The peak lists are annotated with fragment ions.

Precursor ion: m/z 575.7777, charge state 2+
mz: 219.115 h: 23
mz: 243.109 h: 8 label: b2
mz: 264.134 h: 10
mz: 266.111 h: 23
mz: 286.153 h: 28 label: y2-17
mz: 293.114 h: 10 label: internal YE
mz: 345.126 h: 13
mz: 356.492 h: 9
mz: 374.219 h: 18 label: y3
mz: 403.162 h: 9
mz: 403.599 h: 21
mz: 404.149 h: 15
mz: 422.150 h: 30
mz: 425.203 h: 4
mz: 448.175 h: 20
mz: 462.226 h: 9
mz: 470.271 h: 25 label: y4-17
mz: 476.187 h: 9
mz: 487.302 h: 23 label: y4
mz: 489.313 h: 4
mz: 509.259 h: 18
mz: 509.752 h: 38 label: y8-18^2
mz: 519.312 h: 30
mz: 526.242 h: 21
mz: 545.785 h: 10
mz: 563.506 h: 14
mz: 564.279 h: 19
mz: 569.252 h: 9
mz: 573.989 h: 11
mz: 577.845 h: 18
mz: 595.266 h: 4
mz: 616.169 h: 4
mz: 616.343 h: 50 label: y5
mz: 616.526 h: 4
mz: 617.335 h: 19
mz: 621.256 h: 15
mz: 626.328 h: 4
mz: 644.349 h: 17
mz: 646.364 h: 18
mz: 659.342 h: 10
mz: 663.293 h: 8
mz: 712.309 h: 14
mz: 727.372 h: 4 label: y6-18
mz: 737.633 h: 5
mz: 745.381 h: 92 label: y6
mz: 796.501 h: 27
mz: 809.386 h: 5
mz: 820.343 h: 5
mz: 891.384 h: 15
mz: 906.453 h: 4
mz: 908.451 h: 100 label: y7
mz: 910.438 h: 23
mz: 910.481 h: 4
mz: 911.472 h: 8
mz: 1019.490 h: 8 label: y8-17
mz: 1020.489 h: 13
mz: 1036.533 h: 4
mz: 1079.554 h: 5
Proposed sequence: NQYEEIAQR (very strong, 99%)
Molecular formula: C48H75N15O18 | Mass error: -0.5 ppm | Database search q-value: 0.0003 | Order not fixed by the main ion series: N1-Q2, A7-R9

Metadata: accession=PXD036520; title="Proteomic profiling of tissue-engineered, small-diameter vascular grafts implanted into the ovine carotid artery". The origin of the sample is Ovis aries. The proteins had been digested by trypsin. The peptides were measured on timsTOF Pro.